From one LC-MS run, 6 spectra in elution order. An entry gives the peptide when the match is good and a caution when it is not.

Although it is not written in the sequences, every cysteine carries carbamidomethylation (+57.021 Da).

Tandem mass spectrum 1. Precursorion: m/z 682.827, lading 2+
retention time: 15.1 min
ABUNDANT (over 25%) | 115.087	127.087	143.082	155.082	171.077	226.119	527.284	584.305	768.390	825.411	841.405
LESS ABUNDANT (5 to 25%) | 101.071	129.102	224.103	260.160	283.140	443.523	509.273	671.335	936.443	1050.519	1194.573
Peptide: GP[Oxidation]SGPQGPSGPP[Oxidation]GP[Oxidation]K (confidence 65%) or something unlisted (confidence 35%)
Annotation:
m/z 260.16: y2+
m/z 527.28: y5+
m/z 584.31: y6+
m/z 671.34: y7+
m/z 768.39: y8+
m/z 825.41: y9+
m/z 1050.52: y11+
m/z 1194.57: y13+
m/z 171.08: b2+
m/z 129.10: y1-H2O+
m/z 936.44: y10-NH3+
m/z 143.08: a2+
m/z 127.09: internal-GP-CO
m/z 155.08: internal-GP
m/z 226.12: internal-PQ
m/z 283.14: internal-GPQ
m/z 101.07: immonium Q

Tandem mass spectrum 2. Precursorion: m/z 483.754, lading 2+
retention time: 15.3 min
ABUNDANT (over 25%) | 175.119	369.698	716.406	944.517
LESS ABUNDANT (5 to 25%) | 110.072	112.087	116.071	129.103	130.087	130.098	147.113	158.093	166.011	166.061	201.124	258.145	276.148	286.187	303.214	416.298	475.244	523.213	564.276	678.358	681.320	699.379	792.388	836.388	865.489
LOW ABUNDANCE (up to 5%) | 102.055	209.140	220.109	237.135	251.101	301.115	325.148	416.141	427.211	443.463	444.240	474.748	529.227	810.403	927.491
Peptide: LDGNEIKR with a sodium ion in place of a proton (+21.982 Da); the site is not settled (confidence 90%)
Protein match: Fibromodulin (Fmod, P50608)
Annotation:
m/z 175.12: y1+
m/z 303.21: y2+
m/z 416.30: y3+
m/z 716.41: y6+
m/z 427.21: y7++
m/z 251.10: b2+
m/z 792.39: b7+
m/z 158.09: y1-NH3+
m/z 286.19: y2-NH3+
m/z 699.38: y6-NH3+
m/z 836.39: y7-NH3+
m/z 474.75: precursor-H2O++
m/z 475.24: precursor-NH3++
m/z 301.12: internal-GNE
m/z 102.06: immonium E
m/z 112.09: immonium R-NH3

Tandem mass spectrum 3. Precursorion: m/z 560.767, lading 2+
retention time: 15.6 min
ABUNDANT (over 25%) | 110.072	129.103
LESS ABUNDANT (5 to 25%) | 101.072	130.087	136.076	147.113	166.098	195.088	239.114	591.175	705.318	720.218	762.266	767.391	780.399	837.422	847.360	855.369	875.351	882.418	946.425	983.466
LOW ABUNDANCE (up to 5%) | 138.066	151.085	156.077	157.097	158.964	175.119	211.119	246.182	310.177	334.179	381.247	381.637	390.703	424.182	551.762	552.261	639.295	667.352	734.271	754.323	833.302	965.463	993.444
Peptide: HTDQEELVK with a sodium ion in place of a proton (+21.982 Da); the site is not settled (confidence 90%)
Protein match: Collagen alpha-3(VI) chain (Col6a3, E9PWQ3)
Annotation:
m/z 147.11: y1+
m/z 246.18: y2+
m/z 767.39: y6+
m/z 882.42: y7+
m/z 983.47: y8+
m/z 239.11: b2+
m/z 762.27: b6+
m/z 381.64: b6++
m/z 875.35: b7+
m/z 129.10: y1-H2O+
m/z 130.09: y1-NH3+
m/z 965.46: y8-H2O+
m/z 211.12: a2+
m/z 734.27: a6+
m/z 847.36: a7+
m/z 551.76: precursor-H2O++
m/z 101.07: immonium Q
m/z 110.07: immonium H
m/z 552.26: precursor-H2O++ iso1

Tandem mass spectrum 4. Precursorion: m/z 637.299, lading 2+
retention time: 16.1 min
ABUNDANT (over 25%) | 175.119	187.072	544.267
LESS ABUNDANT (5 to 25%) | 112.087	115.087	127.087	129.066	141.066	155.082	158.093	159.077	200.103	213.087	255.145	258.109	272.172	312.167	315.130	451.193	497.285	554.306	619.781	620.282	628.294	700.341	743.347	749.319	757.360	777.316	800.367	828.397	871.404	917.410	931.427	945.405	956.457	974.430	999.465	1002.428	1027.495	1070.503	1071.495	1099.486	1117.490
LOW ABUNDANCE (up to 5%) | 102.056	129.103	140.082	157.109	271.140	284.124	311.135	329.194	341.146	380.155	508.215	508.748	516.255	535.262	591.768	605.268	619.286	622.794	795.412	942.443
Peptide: unassigned

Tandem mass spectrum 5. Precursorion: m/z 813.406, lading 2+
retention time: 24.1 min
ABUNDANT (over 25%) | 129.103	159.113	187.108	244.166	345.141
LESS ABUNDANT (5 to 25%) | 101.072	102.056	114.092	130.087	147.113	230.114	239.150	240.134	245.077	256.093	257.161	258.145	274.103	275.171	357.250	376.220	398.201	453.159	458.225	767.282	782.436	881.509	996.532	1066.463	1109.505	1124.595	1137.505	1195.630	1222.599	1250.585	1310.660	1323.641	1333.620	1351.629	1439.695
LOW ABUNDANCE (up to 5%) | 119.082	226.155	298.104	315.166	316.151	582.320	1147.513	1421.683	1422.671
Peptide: SVEDAQDVSLALTQK and a sodium ion in place of a proton (+21.982 Da), position not fixed by the fragments (confidence 90%)
Protein match: Collagen alpha-3(VI) chain (Col6a3, E9PWQ3)
Annotation:
m/z 147.11: y1+
m/z 275.17: y2+
m/z 376.22: y3+
m/z 996.53: y9+
m/z 1124.60: y10+
m/z 1195.63: y11+
m/z 1310.66: y12+
m/z 1439.70: y13+
m/z 187.11: b2+
m/z 316.15: b3+
m/z 767.28: b7+
m/z 1066.46: b10+
m/z 1137.51: b11+
m/z 1250.59: b12+
m/z 1351.63: b13+
m/z 129.10: y1-H2O+
m/z 130.09: y1-NH3+
m/z 257.16: y2-H2O+
m/z 258.15: y2-NH3+
m/z 1421.68: y13-H2O+
m/z 1422.67: y13-NH3+
m/z 1333.62: b13-H2O+
m/z 159.11: a2+
m/z 1109.51: a11+
m/z 1222.60: a12+
m/z 1323.64: a13+
m/z 230.11: internal-TQ
m/z 245.08: internal-ED
m/z 101.07: immonium Q
m/z 102.06: immonium E

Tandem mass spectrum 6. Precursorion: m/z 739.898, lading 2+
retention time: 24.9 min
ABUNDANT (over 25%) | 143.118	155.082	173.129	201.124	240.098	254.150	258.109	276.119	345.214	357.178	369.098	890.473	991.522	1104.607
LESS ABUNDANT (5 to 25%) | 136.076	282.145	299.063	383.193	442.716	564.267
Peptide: SSTVLTGLRPGVEY (confidence 90%)
Bonds covered: 5 of 13 | Protein match: Tenascin-N (Tnn, Q80Z71)
Annotation:
m/z 564.27: y5+
m/z 890.47: y8+
m/z 991.52: y9+
m/z 1104.61: y10+
m/z 276.12: b3+
m/z 258.11: b3-H2O+
m/z 357.18: b4-H2O+
m/z 155.08: internal-PG
m/z 173.13: internal-TV-CO
m/z 201.12: internal-TV
m/z 254.15: internal-PGV
m/z 383.19: internal-PGVE
m/z 136.08: immonium Y

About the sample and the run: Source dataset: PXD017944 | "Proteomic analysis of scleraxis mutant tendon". Organism: Mus musculus. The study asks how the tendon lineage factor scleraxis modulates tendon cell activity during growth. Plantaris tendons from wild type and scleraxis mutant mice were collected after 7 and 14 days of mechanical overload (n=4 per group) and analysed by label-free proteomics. Recorded for this sample: material: plantaris tendon; genotype: scleraxis mutant; treatment: mechanical overload; time: 14 days overload; extract: 4 M guanidine-HCl soluble fraction. Proteins were proteolysed with trypsin. MS used: Q Exactive.